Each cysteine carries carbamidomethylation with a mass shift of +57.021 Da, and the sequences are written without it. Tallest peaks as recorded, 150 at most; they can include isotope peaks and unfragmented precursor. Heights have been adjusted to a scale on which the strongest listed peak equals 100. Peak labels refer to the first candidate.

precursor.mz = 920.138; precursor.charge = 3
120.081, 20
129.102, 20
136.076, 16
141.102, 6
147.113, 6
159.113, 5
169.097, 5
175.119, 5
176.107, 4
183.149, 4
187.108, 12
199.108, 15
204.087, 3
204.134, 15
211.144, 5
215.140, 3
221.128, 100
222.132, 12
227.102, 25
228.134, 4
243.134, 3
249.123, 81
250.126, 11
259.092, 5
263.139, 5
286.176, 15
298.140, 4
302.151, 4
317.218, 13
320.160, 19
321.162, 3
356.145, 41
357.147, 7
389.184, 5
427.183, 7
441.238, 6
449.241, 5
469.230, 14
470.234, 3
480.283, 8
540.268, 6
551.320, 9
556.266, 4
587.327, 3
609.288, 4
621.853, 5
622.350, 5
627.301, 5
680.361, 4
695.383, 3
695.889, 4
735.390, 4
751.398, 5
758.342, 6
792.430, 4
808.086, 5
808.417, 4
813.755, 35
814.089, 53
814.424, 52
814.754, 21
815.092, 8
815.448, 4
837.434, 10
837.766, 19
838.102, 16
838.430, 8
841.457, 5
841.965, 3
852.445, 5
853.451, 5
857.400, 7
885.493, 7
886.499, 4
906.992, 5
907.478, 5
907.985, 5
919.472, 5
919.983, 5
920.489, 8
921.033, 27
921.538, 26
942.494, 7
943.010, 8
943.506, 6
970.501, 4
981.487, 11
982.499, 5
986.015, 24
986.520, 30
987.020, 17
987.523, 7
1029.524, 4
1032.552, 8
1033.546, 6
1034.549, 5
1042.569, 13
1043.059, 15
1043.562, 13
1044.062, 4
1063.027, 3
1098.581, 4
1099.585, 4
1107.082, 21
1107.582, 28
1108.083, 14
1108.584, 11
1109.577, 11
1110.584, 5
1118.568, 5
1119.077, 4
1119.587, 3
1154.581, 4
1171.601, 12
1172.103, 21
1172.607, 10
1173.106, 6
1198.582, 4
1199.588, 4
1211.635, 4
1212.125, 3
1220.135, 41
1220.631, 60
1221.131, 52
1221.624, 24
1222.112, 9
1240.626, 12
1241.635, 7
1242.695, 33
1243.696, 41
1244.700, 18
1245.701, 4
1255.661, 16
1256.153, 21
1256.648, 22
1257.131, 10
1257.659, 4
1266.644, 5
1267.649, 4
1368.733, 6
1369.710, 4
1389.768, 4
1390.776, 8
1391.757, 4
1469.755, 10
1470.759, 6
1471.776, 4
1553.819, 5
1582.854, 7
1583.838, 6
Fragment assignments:
m/z 147.113: y1
m/z 204.134: y2
m/z 317.218: y3
m/z 159.113: y3^2
m/z 480.283: y4
m/z 551.320: y5
m/z 680.361: y6
m/z 751.398: y7
m/z 852.445: y8
m/z 981.487: y9
m/z 1109.577: y10
m/z 1240.626: y11
m/z 1368.733: y12
m/z 1469.755: y13
m/z 735.390: y13^2
m/z 1582.854: y14
m/z 841.457: y15^2
m/z 906.992: y16^2
m/z 942.494: y17^2
m/z 986.015: y18^2
m/z 1042.569: y19^2
m/z 1107.082: y20^2
m/z 1171.601: y21^2
m/z 1220.135: y22^2
m/z 813.755: y22^3
m/z 1255.661: y23^2
m/z 837.434: y23^3
m/z 249.123: b2
m/z 320.160: b3
m/z 129.102: y1-H2O
m/z 187.108: y2-NH3
m/z 1098.581: y20-NH3^2
m/z 302.151: b3-H2O
m/z 857.400: b8-H2O
m/z 221.128: a2
m/z 141.102: internal AP-CO
m/z 169.097: internal AP
m/z 199.108: internal PE-CO
m/z 215.140: internal LT
m/z 227.102: internal PE
m/z 243.134: internal EI
m/z 259.092: internal EE
m/z 298.140: internal APE
m/z 356.145: internal PEE
m/z 389.184: internal MKE
m/z 427.183: internal APEE
m/z 469.230: internal PEEI
m/z 556.266: internal PEEIS
m/z 627.301: internal PEEISA
m/z 120.081: imm F
m/z 136.076: imm Y
m/z 222.132: a2+i
m/z 250.126: b2+i
m/z 321.162: b3+i
m/z 357.147: internal PEE+i
m/z 470.234: internal PEEI+i
m/z 814.089: y22^3+i
m/z 814.424: y22^3+2i
m/z 814.754: y22^3+3i
m/z 837.766: y23^3+i
m/z 838.102: y23^3+2i
m/z 838.430: y23^3+3i
m/z 841.965: y15^2+i
m/z 853.451: y8+i
m/z 982.499: y9+i
m/z 986.520: y18^2+i
m/z 987.020: y18^2+2i
m/z 987.523: y18^2+3i
m/z 1107.582: y20^2+i
m/z 1108.083: y20^2+2i
m/z 1108.584: y20^2+3i
m/z 1110.584: y10+i
m/z 1172.103: y21^2+i
m/z 1172.607: y21^2+2i
m/z 1173.106: y21^2+3i
m/z 1220.631: y22^2+i
m/z 1221.131: y22^2+2i
m/z 1221.624: y22^2+3i
m/z 1241.635: y11+i
m/z 1256.153: y23^2+i
m/z 1256.648: y23^2+2i
m/z 1470.759: y13+i
Sequence: TFAPEEISAMVLTKMKETAEAYLGK
Chance of being right: 0.99
Molecular formula: C123H200N28O39S2
Share of listed intensity explained: 73%
Protein: Endoplasmic reticulum chaperone BiP (HSPA5, P11021)
Protein positions: 139-163
Protein's organism: Homo sapiens
Neutral mass: 2757.392 Da
Residues whose order the peaks leave open: T1-F2

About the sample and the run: Species sampled: Homo sapiens. Cleavage enzyme: trypsin. Fragmentation | HCD.